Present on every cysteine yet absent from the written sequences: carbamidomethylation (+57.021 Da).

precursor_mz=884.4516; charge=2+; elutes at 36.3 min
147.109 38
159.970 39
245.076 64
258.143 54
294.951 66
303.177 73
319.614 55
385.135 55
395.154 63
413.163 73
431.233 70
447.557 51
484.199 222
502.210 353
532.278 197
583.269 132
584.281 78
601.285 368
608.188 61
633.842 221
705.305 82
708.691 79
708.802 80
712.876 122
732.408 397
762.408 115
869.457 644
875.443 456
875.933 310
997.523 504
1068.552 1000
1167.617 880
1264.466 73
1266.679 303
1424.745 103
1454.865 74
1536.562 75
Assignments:
303.18: y2
431.23: y3
532.28: y4
732.41: y6
869.46: y7
997.52: y8
1068.55: y9
1167.62: y10
1266.68: y11
633.84: y11²⁺
1424.75: y13
712.88: y13²⁺
762.41: y14²⁺
245.08: b2
502.21: b5
601.29: b6
413.16: b4-H2O
484.20: b5-H2O
583.27: b6-H2O
875.44: prec-H2O²⁺
875.93: prec-NH3²⁺
258.14: internal VSA
Peptide call: EDVSAVVAQHSLTQQR
P(correct): 99%
Other candidates: none
Mass error: -1.4 ppm | Organism: Homo sapiens | Observed mass: 1766.889 Da

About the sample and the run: Taxon: Homo sapiens. MS/MS fragmentation: HCD.